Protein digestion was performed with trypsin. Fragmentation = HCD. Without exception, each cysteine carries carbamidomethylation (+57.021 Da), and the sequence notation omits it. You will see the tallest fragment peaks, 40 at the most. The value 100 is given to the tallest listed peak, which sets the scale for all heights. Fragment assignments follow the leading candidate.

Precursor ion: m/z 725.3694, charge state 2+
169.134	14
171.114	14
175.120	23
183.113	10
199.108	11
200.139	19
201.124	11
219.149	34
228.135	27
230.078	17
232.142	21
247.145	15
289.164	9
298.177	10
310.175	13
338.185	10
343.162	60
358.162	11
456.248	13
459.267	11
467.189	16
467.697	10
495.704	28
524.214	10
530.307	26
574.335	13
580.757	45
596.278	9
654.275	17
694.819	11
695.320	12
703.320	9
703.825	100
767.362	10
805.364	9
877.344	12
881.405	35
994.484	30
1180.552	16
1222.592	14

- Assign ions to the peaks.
  310.175 → y2 +YK
654.275 → y5 +NDD
767.362 → y6 +I
881.405 → y7 +N
994.484 → y8 +L
1222.592 → y10 +DL
228.135 → b2 +IN
343.162 → b3 +D
456.248 → b4 +L
200.139 → a2

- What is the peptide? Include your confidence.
  INDLLNINDDYK
Assignment confidence: almost certain, 99%
Next best: n/a